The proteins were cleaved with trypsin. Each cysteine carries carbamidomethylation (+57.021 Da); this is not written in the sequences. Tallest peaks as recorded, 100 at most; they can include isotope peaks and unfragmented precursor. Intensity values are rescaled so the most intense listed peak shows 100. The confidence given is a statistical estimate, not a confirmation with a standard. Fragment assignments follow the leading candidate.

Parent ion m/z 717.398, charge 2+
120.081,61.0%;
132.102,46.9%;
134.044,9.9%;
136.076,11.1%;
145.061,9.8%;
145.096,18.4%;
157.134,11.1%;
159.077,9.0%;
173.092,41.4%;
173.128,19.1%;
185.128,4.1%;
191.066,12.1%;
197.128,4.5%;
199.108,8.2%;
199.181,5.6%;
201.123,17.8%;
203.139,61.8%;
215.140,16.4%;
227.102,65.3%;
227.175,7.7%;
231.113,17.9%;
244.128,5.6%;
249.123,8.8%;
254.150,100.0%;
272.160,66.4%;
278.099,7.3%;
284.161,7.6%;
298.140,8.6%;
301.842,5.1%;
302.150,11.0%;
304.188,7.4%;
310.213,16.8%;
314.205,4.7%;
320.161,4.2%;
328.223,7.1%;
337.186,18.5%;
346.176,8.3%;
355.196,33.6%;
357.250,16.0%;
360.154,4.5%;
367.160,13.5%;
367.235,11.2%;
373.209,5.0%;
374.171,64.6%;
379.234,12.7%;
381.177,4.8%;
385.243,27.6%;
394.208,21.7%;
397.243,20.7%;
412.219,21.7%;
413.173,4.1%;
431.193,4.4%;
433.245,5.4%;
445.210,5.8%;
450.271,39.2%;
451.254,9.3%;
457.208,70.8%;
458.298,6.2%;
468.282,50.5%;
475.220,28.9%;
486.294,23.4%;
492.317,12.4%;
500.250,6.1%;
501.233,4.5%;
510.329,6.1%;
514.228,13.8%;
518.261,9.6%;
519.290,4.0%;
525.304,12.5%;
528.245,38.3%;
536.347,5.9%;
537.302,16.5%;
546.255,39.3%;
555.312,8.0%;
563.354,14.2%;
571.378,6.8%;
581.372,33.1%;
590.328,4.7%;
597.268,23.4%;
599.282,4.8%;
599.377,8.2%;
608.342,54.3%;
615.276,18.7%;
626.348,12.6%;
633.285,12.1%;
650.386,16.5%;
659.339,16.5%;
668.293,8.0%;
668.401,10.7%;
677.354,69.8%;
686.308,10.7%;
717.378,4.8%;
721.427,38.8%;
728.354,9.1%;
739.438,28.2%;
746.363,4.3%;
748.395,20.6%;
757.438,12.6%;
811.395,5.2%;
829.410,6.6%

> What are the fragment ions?
F immonium	120.08
y1	132.10
b2	159.08
y2-18	185.13
y2	203.14
b3-18	254.15
b3	272.16
int. APE	298.14
int. FTA-18	302.15
y3	304.19
int. LLT-18	310.21
int. SLL	314.21
int. FTA	320.16
int. LLT	328.22
a4	357.25
b4-18	367.24
int. TLSA	373.21
int. PEF	374.17
b4	385.24
y4-18	433.25
int. APEF	445.21
y4	451.25
a5	458.30
b5-18	468.28
int. PEFT	475.22
b5	486.29
int. PEFTA	546.26
a6	571.38
b6-18	581.37
b6	599.38
y6-18	659.34
b7-18	668.40
y6	677.35
b8-18	739.44
y7	748.40
b8	757.44

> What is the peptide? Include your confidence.
ASLLTLSAPEFTAL
Assignment confidence: 0.99

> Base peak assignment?
mz=254.150; ion=b3-18; description=the first 3 residues (ASL), charge 1+ after loss of water

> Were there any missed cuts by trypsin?
No, none.

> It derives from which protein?
Catalase-peroxidase (katG, A0A8S8ZXI8), residues 578 to 591.